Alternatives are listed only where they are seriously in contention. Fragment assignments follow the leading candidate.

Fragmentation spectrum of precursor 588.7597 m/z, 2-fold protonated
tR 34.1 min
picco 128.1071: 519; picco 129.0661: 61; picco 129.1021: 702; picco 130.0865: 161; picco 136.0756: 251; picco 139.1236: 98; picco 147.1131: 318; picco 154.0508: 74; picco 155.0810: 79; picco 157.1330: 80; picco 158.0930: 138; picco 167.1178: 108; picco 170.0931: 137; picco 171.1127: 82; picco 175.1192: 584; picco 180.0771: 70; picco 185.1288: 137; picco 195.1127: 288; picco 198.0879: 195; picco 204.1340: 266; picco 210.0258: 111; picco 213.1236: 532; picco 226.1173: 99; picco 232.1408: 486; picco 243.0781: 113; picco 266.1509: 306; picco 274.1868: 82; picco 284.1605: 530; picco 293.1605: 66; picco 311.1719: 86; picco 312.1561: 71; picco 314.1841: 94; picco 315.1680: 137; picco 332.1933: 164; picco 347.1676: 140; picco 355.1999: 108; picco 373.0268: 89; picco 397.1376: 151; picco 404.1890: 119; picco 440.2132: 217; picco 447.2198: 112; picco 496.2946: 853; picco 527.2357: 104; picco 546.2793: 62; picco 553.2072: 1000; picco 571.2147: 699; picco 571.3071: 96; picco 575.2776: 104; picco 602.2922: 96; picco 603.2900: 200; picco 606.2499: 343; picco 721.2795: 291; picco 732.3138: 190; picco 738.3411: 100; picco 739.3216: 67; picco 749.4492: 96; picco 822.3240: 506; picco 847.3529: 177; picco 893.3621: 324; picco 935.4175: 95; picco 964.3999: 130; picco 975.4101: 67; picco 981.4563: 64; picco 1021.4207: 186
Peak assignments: 175.1192 -> y1+, 404.1890 -> y3+, 606.2499 -> y5+, 721.2795 -> y6+, 822.3240 -> y7+, 893.3621 -> y8+, 964.3999 -> y9+, 1021.4207 -> y10+, 213.1236 -> b2+, 284.1605 -> b3+, 355.1999 -> b4+, 158.0930 -> y1-NH3+, 195.1127 -> b2-H2O+, 266.1509 -> b3-H2O+, 128.1071 -> a1+, 185.1288 -> a2+
Candidates, best first: {"[Acetyl]-LGAATDSDNDR": "favoured"}

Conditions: Origin (species): Bombyx mori. Recorded for this sample: material: whole animal; time: egg, freshly laid (white); stage: egg. The digest was prepared with trypsin. Fragment spectra were generated by HCD and measured on Orbitrap Exploris 480.